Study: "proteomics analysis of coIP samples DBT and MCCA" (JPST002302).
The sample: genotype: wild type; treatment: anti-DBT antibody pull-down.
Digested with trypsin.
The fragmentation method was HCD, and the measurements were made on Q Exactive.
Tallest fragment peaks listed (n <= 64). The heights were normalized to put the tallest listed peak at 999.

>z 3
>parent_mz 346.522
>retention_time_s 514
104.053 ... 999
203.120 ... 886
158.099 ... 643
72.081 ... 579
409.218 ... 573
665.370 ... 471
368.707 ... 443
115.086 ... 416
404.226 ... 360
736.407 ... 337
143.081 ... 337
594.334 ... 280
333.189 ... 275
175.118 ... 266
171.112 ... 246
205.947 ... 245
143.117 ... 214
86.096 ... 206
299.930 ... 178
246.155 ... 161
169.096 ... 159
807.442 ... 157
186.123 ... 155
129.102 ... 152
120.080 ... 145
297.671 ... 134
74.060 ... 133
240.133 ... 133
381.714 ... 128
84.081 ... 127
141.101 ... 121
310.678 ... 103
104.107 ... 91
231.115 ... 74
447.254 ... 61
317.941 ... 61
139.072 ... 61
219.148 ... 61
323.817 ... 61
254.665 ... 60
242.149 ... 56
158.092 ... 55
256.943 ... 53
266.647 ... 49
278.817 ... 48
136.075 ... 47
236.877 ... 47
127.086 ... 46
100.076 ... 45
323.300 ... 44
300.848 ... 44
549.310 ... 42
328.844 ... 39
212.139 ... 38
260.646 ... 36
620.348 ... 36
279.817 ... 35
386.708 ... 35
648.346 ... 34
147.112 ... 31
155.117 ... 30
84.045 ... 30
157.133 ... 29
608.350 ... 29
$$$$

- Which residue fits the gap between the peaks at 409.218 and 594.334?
  The match is lysine (K) with carbamidomethylation: gap 185.116, residue mass 185.116.

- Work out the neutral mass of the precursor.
  M = (m/z − 1.00728) × 3 = 1036.544 Da.

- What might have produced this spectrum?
  MVAAAK(+57.02)YAR
Estimated confidence: probable, 90%
Also possible: nothing close

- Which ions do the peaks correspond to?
  y1+ 175.118, y2+ 246.155, y3+ 409.218, y4+ 594.334, y4++ 297.671, y5+ 665.370, y5++ 333.189, y6+ 736.407, y6++ 368.707, y7+ 807.442, y7++ 404.226, b2+ 231.115, y1-NH3+ 158.092, y5-NH3+ 648.346, a2+ 203.120, internal AA-CO 115.086, internal AA 143.081, internal VA-CO 143.117, internal VA 171.112, internal VAA 242.149, Imm-V 72.081, Imm-M 104.053, Imm-Y 136.075

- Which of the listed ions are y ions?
  y1, y2, y3, y4, y5, y6 and y7.

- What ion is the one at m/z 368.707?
  Identity of m/z 368.707: y6++ - the last 6 residues (AAKYAR), charge 2+.